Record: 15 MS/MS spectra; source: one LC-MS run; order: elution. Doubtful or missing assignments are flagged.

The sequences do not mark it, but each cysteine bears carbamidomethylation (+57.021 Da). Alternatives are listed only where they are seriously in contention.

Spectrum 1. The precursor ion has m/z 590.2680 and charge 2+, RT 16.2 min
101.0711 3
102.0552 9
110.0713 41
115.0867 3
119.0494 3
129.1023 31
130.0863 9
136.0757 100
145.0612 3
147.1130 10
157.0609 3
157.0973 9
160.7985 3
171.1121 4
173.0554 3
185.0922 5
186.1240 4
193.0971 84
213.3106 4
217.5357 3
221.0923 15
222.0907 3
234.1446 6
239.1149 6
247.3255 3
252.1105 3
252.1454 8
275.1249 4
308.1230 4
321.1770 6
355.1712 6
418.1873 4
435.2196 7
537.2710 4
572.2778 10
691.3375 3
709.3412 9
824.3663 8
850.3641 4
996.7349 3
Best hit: no reliable match

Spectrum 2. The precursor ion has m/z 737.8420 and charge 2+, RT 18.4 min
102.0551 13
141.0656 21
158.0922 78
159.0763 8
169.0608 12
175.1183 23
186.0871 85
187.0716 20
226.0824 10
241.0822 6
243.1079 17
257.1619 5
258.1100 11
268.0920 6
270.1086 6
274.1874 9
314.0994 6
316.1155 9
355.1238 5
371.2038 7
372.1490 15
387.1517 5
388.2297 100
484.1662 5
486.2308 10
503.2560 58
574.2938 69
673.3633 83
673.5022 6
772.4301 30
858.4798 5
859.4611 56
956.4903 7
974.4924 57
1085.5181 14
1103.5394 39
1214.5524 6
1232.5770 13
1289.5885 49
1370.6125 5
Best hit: no peptide assigned

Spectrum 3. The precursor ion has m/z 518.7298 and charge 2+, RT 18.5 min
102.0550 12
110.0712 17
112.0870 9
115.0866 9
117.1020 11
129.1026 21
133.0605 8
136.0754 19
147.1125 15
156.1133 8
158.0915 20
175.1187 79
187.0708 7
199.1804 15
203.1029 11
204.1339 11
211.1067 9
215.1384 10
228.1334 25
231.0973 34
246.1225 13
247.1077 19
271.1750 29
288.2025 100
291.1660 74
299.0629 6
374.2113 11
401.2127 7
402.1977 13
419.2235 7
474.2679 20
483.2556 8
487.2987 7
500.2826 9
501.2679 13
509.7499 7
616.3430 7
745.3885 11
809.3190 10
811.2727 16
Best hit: unidentified

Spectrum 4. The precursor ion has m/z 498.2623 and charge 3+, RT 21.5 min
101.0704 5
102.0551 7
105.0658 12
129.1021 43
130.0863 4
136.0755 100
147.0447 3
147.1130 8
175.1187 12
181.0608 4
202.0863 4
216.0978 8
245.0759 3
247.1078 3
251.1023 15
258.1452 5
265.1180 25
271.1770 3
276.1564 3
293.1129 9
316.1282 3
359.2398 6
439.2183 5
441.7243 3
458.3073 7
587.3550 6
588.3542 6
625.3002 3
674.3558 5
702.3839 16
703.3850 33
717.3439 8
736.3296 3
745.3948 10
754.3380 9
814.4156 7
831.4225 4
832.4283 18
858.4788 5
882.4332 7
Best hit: unknown

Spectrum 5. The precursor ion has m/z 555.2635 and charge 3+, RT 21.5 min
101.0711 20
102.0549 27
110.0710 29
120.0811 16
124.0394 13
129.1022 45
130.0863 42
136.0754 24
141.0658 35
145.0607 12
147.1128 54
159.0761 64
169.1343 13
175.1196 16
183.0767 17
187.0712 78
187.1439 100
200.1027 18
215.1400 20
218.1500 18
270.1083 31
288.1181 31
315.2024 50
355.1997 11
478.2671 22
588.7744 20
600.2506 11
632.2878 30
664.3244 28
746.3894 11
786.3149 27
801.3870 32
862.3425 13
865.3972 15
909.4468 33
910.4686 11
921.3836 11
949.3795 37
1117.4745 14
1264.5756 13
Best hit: unknown

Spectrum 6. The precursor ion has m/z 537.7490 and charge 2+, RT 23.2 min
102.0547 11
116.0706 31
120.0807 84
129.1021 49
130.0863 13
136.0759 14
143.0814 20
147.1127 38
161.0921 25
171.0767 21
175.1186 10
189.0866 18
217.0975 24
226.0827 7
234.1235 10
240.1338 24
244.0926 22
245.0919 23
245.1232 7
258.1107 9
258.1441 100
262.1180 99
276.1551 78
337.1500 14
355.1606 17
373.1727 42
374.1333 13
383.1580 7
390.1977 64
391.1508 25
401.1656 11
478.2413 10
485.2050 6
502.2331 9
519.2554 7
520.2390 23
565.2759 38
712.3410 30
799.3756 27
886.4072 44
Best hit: not identified

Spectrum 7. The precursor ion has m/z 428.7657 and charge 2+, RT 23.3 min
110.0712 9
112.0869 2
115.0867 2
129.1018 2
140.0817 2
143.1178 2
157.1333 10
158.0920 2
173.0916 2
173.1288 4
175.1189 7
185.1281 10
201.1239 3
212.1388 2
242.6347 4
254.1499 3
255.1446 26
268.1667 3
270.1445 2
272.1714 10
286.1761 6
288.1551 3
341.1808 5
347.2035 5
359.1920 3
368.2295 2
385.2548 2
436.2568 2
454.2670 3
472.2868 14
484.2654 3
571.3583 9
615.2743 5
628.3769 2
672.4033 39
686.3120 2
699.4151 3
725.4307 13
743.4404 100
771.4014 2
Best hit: not identified

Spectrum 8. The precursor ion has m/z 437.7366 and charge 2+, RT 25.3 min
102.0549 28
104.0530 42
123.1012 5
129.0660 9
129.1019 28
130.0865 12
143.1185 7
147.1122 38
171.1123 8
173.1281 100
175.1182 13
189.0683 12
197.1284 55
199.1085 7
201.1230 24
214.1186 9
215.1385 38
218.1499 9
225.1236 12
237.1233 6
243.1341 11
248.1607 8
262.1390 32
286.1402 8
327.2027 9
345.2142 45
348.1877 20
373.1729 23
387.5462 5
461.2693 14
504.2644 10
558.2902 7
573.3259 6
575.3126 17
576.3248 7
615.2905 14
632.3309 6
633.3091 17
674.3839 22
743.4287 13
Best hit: no reliable match

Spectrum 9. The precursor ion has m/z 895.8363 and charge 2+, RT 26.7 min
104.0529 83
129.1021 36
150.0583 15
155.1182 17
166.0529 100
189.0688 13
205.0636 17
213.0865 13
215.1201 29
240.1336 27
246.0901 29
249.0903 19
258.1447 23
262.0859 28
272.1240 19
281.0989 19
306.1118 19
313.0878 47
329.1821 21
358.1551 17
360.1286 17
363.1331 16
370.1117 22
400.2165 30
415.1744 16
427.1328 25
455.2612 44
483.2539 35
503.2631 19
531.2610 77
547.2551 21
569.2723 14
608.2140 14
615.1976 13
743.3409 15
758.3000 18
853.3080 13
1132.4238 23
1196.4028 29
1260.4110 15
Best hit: KEAAMPDMGGMGGMGGM(+15.99)M(+15.99)
Estimated probability: 0.95
Calculated mass: 1789.6636 Da
Bonds covered: 10 of 17
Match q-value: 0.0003
Protein match: Chaperonin GroEL (groL, A0ABD4KMS5)
Fragment annotation:
166.0529	y1
104.0529	M immonium
531.2610	b5
313.0878	y2
400.2165	b4
246.0901	MGG internal
262.0859	GGM(+15.99) internal
240.1336	b2-H2O
427.1328	y4
258.1447	b2
370.1117	y3
329.1821	b3
503.2631	a5
306.1118	y3-CH4SO
272.1240	EAA internal
249.0903	y2-CH4SO
205.0636	GM(+15.99) internal
363.1331	y4-CH4SO
743.3409	b7
1260.4110	y13
608.2140	y7-CH4SO
213.0865	PD internal
189.0688	MG internal
615.1976	y6

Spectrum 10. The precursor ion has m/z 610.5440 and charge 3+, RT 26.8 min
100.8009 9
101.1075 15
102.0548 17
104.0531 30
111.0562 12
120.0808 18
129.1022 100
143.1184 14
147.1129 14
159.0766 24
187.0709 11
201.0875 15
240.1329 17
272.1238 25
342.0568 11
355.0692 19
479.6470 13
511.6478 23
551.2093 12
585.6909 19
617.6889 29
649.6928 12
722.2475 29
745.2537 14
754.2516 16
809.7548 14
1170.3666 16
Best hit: unidentified

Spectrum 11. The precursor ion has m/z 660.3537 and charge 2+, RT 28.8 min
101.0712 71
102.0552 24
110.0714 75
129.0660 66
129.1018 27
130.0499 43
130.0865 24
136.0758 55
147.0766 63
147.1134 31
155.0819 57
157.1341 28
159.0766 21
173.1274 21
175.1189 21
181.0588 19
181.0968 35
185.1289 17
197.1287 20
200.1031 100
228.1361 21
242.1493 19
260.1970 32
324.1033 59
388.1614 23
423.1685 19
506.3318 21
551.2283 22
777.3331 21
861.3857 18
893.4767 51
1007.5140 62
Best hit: AGALNSNDAFVLK
Estimated probability: 0.95
Calculated mass: 1318.6881 Da
Bonds covered: 7 of 12
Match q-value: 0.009
Protein match: Gelsolin (GSN, Q3SX14)
Fragment annotation:
200.1031	b3
101.0712	a2
129.0660	b2
1007.5140	y9
893.4767	y8
260.1970	y2
147.1134	y1
129.1018	y1-H2O
130.0865	y1-NH3
506.3318	y4
242.1493	GAL internal

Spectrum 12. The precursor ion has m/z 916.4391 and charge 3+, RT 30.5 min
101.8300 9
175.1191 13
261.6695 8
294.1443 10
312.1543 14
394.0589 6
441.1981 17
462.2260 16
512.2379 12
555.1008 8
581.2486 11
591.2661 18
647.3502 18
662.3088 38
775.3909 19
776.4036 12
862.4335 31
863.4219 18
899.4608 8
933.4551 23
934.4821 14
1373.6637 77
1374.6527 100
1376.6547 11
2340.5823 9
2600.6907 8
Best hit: not identified

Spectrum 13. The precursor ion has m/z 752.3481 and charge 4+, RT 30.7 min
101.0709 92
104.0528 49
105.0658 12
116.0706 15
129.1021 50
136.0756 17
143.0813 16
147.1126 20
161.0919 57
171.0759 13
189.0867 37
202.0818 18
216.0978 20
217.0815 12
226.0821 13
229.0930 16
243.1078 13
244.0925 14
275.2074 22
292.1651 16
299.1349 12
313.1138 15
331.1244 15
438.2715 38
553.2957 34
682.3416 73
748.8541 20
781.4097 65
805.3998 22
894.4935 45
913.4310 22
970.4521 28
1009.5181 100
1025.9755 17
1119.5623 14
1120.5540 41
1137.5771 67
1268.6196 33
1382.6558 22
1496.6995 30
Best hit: none found
A peptide near this m/z would explain some peaks: TSQNSELNNMQDLVEDYKK [z=3] - y1 147.1126, b2 189.0867, y2 275.2074, y3 438.2715, y4 553.2957, y5 682.3416, y6 781.4097, y7 894.4935, y8 1009.5181, y9 1137.5771, y10 1268.6196, y11 1382.6558, y12 1496.6995

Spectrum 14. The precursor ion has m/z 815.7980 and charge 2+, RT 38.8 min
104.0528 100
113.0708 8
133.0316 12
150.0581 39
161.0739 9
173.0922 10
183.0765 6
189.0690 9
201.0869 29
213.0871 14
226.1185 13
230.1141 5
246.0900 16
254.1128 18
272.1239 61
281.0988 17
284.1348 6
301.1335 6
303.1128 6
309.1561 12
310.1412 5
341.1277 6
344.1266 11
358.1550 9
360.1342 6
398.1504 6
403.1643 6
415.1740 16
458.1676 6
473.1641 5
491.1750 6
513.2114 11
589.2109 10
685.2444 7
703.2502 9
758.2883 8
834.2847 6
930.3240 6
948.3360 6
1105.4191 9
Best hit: EAAMPDMGGMGGMGGMM
Estimated probability: 0.90
Calculated mass: 1629.5788 Da
Bonds covered: 6 of 16
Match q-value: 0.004
Protein match: Chaperonin GroEL (groL, A0ABD4KMS5)
Fragment annotation:
104.0528	M immonium
272.1239	b3
150.0581	y1
201.0869	b2
254.1128	b3-H2O
281.0988	y2
246.0900	MGG internal
213.0871	PD internal
344.1266	MPD internal
173.0922	a2
589.2109	PDMGGM internal
189.0690	MG internal
1105.4191	b12
161.0739	MG-CO internal
458.1676	PDMGG internal
303.1128	GGMG internal
183.0765	b2-H2O
403.1643	b4

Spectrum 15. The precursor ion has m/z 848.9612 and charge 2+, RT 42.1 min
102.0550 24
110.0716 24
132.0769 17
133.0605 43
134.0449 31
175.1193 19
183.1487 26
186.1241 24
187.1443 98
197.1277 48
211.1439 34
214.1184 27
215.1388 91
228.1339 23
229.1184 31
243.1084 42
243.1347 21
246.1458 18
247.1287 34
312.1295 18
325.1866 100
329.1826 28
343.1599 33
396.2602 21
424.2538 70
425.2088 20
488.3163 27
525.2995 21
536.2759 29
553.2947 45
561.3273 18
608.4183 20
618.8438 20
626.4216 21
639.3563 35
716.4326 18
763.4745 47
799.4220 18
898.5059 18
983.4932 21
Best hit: unassigned

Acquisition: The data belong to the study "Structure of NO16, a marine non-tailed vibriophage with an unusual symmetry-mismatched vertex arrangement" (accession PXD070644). Species listed for the study: Vibrio anguillarum and Elsinorevirus NO16. The study solves the cryo-EM structure of the non-tailed marine vibriophage NO16 and uses proteomics to identify the proteins in the virion. One run is the whole purified virion preparation. The other is a 60 kDa SDS-PAGE band excised to identify contaminants of the purification. Conditions of this sample: material: SDS-PAGE gel band (60 kDa) of purified phage preparation; extract: in-gel trypsin digestion. Proteolytic enzyme: trypsin. Fragment spectra were generated by HCD and measured on Orbitrap Exploris 240.